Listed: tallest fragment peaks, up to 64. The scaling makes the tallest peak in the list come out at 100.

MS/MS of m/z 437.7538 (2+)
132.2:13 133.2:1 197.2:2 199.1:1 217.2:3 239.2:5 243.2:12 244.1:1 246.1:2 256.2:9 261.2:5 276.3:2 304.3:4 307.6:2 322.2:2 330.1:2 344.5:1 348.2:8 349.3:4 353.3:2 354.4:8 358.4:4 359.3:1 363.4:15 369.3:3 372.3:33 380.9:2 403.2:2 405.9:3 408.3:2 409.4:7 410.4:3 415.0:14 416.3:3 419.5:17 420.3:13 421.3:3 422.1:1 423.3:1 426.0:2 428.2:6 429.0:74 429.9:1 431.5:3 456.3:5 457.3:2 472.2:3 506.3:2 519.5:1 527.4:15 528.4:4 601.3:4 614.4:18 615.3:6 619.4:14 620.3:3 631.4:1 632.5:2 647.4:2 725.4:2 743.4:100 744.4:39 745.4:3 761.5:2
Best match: VRISASEL
P(correct): 0.99
Alternative assignments: none found
Modified residues: none
Elemental formula: C37H67N11O13
Calculated mass: 873.4920 Da
Precursor mass error: +1.2 ppm
Share of listed intensity explained: 73%
Bonds covered: 6 of 7
Stretches of unproven order: V1-R2
Assigned peaks:
132.2 13 y1+
133.2 1 none
197.2 2 none
199.1 1 none
217.2 3 none
239.2 5 b2-NH3+
243.2 12 y2-H2O+
244.1 1 none
246.1 2 none
256.2 9 b2+
261.2 5 y2+
276.3 2 none
304.3 4 none
307.6 2 none
322.2 2 none
330.1 2 none
344.5 1 none
348.2 8 y3+
349.3 4 none
353.3 2 none
354.4 8 none
358.4 4 none
359.3 1 none
363.4 15 b7-H2O++
369.3 3 b3+
372.3 33 b7++
380.9 2 none
403.2 2 none
405.9 3 none
408.3 2 none
409.4 7 none
410.4 3 none
415.0 14 none
416.3 3 none
419.5 17 none
420.3 13 none
421.3 3 none
422.1 1 none
423.3 1 none
426.0 2 none
428.2 6 none
429.0 74 precursor-H2O++
429.9 1 none
431.5 3 none
456.3 5 b4+
457.3 2 b4+ M+1
472.2 3 none
506.3 2 none
519.5 1 none
527.4 15 b5+
528.4 4 b5+ M+1
601.3 4 y6-H2O+
614.4 18 b6+
615.3 6 b6+ M+1
619.4 14 y6+
620.3 3 y6+ M+1
631.4 1 none
632.5 2 none
647.4 2 none
725.4 2 none
743.4 100 b7+
744.4 39 b7+ M+1
745.4 3 none
761.5 2 none

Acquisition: Sample conditions: run type: standard; material: synthetic tryptic peptide pool. Spectra from Orbitrap Fusion ETD, fragmentation method CID. Fragments were measured at unit resolution, so match them within 0.5 m/z. Material: synthetic peptides.